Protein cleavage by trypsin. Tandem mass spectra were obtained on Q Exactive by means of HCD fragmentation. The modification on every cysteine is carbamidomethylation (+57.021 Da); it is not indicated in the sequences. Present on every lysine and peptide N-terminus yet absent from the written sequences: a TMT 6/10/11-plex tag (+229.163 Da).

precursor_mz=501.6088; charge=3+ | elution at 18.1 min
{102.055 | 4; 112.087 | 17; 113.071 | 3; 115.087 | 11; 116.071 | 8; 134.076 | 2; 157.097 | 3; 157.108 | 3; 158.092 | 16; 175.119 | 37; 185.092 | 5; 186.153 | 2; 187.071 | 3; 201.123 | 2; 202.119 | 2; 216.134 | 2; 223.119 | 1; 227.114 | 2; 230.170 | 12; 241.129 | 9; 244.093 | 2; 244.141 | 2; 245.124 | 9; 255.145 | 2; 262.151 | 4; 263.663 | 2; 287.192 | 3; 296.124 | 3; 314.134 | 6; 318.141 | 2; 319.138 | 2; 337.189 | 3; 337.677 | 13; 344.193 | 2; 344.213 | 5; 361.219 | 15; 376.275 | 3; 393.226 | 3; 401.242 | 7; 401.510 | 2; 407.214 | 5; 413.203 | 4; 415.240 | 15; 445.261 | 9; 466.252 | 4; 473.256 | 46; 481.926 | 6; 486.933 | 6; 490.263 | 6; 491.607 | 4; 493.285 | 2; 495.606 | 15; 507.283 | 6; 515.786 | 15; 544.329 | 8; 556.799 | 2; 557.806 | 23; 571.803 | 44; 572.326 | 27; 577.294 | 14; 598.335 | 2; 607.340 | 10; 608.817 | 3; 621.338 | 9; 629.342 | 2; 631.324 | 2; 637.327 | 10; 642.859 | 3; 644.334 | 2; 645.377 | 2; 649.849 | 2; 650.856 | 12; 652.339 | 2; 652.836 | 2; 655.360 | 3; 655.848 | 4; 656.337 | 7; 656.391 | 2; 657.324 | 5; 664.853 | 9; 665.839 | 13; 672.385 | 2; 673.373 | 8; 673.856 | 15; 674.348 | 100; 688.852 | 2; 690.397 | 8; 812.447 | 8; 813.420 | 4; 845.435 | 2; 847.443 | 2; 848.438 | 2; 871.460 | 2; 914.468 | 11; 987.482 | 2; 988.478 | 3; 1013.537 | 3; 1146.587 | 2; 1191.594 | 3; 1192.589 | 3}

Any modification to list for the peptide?
None.

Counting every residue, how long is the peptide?
12 amino acid residues.

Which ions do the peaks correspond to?
102.055 Imm-E, 112.087 Imm-R-NH3, 157.097 int PS-CO, 157.108 y1-H2O, 158.092 y1-NH3, 175.119 y1, 185.092 int PS, 187.071 int GE, 201.123 int VT, 230.170 cleaved tag, 244.141 y2-H2O, 245.124 y2-NH3, 262.151 y2, 287.192 b1, 296.124 int PSE-H2O, 314.134 int PSE, 337.677 y6²⁺, 344.193 y3-NH3, 344.213 b2, 361.219 y3, 407.214 y7-NH3²⁺, 413.203 int PSEV, 415.240 b6²⁺, 445.261 a3, 466.252 y8²⁺, 473.256 b3, 490.263 y4, 495.606 prec-H2O³⁺, 507.283 b8²⁺, 515.786 y9²⁺, 544.329 a4, 571.803 b9²⁺, 572.326 b4, 577.294 y5, 608.817 y11²⁺, 621.338 b10²⁺, 645.377 a5, 655.360 b5-H2O, 655.848 b11-H2O²⁺, 656.337 y6-H2O, 657.324 y6-NH3, 664.853 b11²⁺, 673.373 b5, 674.348 y6, 812.447 b6-NH3, 813.420 y7-NH3, 914.468 y8-NH3, 1013.537 y9-NH3

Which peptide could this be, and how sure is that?
GGEVTRPSEVSR
Estimated probability: 99%

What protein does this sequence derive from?
Sorting nexin-15 (Snx15, Q4V896), residues 126 to 137.

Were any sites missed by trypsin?
Count: 0.

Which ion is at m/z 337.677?
The peak at m/z 337.677 is y6²⁺: the last 6 residues (PSEVSR), charge 2+.

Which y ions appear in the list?
y1, y2, y3, y4, y5, y6, y8, y9 and y11.